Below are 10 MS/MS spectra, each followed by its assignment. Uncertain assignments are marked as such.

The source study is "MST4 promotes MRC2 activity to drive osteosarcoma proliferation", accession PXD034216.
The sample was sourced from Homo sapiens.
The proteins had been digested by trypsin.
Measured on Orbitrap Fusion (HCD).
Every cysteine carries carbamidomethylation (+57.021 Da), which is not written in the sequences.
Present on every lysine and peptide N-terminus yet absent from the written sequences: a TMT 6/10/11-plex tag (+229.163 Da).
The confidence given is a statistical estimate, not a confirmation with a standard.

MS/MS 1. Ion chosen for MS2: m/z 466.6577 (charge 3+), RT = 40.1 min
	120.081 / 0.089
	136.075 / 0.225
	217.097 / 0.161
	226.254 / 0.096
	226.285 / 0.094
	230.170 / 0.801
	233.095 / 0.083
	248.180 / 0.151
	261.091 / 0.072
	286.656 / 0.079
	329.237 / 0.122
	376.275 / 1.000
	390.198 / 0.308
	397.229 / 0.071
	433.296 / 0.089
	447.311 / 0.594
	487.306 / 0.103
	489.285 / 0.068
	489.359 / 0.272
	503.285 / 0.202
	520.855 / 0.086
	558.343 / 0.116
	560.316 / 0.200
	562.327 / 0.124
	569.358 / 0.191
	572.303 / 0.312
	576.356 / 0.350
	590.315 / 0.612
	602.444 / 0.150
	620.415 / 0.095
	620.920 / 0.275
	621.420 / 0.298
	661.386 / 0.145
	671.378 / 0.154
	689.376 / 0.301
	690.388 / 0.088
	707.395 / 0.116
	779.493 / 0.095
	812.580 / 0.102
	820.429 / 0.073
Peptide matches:
* VTRPLLLK, probable, 90%
Modified residues: only the fixed ones
Calculated mass: 1396.9536 Da
Error: -1.6 ppm
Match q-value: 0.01
Residues the ladder does not order: T2-R3, P4-L5
Labelled peaks: 376.275 [y1] | 489.359 [y2] | 602.444 [y3] | 812.580 [y5] | 329.237 [b1] | 569.358 [b3-NH3] | 779.493 [b5-NH3] | 230.170 [tag ion]

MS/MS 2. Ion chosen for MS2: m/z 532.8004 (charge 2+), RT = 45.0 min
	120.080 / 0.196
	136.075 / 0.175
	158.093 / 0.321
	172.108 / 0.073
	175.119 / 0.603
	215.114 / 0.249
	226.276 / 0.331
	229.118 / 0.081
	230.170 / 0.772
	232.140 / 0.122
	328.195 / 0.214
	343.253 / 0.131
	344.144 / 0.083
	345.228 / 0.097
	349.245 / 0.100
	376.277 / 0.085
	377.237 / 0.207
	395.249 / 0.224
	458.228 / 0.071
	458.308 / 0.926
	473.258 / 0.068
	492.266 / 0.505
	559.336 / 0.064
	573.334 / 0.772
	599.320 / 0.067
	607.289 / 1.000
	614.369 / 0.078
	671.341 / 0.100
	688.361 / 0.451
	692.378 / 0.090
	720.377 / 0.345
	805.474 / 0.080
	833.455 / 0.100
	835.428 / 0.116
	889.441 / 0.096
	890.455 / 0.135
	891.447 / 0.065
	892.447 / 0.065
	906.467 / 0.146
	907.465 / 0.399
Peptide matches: unknown

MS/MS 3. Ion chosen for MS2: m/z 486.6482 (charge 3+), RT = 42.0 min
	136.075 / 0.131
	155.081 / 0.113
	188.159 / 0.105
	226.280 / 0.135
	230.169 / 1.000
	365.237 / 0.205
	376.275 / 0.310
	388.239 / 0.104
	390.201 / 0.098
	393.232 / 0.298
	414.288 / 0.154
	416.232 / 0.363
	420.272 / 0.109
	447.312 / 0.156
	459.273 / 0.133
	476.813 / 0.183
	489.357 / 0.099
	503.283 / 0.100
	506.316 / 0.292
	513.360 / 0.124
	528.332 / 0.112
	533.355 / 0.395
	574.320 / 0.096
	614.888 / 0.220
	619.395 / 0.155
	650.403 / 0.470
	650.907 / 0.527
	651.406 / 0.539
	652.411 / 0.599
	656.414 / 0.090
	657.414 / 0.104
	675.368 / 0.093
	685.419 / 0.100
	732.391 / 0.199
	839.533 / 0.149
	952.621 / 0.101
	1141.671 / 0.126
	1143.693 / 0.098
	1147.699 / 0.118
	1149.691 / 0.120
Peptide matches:
* YLLKGLHR, unlikely, 25%
* other, likely, 75%
Labelled peaks: 839.533 [y5] | 420.272 [y5++] | 952.621 [y6] | 476.813 [y6++] | 533.355 [y7++] | 393.232 [b1] | 506.316 [b2] | 619.395 [b3] | 365.237 [a1] | 136.075 [imm(Y)] | 230.169 [tag ion]

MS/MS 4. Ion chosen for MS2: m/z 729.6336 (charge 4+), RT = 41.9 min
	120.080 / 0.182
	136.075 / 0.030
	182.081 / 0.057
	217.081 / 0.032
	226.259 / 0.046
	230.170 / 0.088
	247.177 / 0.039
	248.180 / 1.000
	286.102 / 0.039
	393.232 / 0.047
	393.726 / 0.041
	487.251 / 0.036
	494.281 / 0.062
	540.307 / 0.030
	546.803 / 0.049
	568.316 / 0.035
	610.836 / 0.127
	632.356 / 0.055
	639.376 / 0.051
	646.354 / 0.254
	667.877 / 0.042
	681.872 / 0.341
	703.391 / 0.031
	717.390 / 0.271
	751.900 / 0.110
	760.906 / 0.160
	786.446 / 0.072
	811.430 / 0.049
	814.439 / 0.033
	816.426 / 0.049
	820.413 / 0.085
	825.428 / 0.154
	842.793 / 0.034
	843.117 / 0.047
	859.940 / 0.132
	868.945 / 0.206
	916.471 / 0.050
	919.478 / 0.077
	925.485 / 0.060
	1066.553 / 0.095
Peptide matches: no reliable match

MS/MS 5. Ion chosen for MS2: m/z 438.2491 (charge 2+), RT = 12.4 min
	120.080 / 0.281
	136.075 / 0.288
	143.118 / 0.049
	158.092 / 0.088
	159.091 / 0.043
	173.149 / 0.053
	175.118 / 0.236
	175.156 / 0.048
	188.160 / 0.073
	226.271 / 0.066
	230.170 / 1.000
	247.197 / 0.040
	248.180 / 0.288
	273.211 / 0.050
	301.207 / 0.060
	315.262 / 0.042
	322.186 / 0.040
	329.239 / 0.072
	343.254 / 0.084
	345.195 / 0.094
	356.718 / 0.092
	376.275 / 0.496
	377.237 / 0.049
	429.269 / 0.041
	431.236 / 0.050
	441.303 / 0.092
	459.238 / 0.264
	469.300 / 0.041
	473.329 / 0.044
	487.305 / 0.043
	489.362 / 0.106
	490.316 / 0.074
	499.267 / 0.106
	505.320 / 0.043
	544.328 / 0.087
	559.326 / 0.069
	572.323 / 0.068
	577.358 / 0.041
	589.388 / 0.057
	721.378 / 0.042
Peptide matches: unidentified

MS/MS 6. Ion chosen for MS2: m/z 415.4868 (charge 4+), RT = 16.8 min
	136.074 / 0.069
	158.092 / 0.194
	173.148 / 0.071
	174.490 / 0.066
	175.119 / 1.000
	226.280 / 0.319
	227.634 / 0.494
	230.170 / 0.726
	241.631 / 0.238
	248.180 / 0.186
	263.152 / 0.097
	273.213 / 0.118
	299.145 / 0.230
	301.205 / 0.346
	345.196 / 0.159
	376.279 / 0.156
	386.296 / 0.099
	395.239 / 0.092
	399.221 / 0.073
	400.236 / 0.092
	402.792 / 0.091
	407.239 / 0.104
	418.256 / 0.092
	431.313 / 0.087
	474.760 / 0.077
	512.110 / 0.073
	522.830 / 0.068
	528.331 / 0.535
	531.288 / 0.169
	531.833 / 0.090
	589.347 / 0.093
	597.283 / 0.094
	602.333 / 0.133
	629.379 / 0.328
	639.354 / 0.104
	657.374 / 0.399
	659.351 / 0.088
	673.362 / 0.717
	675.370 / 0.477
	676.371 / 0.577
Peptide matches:
* DHDEEAKK, possible, 60%
* other, possible, 40%
Labelled peaks: 376.279 [y1] | 402.792 [y3++] | 531.833 [y5++] | 589.347 [y6++] | 345.196 [b1] | 241.631 [b2++] | 597.283 [b3] | 299.145 [b3++] | 522.830 [y5-H2O++] | 230.170 [tag ion]

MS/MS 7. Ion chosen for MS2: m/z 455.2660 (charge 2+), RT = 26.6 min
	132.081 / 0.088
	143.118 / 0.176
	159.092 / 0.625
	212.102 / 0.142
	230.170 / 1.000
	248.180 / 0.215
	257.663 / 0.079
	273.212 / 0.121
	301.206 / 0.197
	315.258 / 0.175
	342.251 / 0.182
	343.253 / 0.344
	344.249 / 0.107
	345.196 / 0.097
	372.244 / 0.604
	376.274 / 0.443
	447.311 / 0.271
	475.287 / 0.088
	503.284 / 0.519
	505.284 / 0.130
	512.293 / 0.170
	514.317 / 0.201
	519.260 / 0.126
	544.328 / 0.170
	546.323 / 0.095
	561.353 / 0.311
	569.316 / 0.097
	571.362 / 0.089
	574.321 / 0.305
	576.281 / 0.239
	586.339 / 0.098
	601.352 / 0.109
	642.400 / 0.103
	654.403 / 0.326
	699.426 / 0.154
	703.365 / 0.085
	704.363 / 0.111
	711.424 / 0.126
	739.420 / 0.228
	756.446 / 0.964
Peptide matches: unassigned

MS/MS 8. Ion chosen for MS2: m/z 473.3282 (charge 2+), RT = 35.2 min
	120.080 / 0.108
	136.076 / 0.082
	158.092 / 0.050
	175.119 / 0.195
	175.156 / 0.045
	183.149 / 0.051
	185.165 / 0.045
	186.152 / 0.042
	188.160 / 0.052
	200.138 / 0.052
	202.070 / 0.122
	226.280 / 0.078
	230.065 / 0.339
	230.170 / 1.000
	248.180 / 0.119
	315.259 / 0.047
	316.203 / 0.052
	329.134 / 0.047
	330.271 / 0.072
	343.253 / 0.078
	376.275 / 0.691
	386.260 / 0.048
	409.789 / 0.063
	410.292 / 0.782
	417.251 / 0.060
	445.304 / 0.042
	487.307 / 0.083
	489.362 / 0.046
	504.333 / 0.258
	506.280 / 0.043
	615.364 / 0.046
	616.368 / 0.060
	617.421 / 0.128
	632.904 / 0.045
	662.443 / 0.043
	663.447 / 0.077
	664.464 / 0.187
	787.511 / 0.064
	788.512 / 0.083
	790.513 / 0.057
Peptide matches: not identified

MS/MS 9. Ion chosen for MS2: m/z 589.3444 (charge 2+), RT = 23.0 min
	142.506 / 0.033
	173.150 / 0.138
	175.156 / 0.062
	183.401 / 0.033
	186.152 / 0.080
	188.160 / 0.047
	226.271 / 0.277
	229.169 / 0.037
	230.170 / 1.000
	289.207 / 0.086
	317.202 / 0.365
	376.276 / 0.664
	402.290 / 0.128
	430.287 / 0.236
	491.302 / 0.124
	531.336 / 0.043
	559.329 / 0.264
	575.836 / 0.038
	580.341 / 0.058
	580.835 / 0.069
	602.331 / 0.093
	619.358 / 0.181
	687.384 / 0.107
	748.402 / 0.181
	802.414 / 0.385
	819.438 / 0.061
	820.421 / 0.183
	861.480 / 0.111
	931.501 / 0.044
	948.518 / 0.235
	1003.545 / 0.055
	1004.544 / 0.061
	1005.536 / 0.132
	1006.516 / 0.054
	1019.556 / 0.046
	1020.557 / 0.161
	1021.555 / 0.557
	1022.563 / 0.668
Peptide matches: unidentified

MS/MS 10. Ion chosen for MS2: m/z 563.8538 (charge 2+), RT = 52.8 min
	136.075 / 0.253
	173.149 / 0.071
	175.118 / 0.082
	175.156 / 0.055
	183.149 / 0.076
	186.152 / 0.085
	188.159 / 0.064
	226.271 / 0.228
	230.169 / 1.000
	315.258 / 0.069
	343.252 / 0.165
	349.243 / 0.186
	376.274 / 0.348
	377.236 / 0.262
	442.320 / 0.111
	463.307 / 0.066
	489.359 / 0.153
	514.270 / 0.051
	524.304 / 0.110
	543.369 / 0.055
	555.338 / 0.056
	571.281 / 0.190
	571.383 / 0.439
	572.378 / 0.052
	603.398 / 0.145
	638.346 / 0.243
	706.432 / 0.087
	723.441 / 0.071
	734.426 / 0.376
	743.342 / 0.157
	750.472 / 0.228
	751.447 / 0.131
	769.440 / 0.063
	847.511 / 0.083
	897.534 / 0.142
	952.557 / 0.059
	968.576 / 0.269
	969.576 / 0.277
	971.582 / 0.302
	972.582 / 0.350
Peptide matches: unidentified